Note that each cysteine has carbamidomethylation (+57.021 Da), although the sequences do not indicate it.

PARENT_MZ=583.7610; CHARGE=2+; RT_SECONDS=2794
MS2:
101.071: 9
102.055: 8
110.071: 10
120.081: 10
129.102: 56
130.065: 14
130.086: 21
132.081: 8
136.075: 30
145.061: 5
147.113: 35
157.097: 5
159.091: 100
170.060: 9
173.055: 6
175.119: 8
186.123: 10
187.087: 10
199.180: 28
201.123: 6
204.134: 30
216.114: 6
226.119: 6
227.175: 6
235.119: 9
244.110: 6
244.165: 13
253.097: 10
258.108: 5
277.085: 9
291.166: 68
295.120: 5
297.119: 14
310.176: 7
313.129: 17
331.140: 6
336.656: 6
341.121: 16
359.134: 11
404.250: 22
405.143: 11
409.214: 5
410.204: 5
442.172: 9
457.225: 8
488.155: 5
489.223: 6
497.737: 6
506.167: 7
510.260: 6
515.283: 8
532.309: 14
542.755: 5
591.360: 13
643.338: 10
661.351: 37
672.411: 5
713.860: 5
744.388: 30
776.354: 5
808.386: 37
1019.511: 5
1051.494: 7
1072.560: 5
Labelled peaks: 101.071 = immonium Q, 102.055 = immonium E, 129.102 = y1-H2O, 130.086 = y1-NH3, 145.061 = a2, 147.113 = y1, 159.091 = immonium W, 173.055 = b2, 186.123 = y2-H2O, 201.123 = IS internal, 204.134 = y2, 258.108 = EQ internal, 277.085 = M(ox)E internal, 291.166 = y3, 331.140 = a3, 341.121 = b3-H2O, 359.134 = b3, 404.250 = y4, 405.143 = M(ox)EQ internal, 442.172 = b4-CH4SO, 488.155 = b4-H2O, 489.223 = y8-NH3++, 497.737 = y8++, 506.167 = b4, 515.283 = y5-NH3, 532.309 = y5, 643.338 = y6-H2O, 661.351 = y6, 744.388 = y7-CH4SO, 808.386 = y7, 1051.494 = y9
Best candidate: N(deam)GWM(ox)EQISGK
Confidence: very high
Modified residues: deamidation on N1 and oxidation on M4
Molecular formula: C49H75N13O18S
Monoisotopic mass: 1165.5074 Da
Precursor mass error: +0.1 ppm
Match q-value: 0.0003
From protein: Heterochromatin protein 1-binding protein 3 (HP1BP3, Q5SSJ5)
Neutral mass: 1165.507 Da

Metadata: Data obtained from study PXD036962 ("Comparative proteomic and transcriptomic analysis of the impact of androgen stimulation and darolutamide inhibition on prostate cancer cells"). The origin of the sample is Homo sapiens. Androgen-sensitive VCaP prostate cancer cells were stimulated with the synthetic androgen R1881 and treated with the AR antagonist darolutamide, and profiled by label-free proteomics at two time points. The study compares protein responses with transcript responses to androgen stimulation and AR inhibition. Conditions of this sample: strain: VCaP; material: prostate cancer cell line. Enzyme: trypsin. Spectra were recorded on Q Exactive Plus using HCD fragmentation.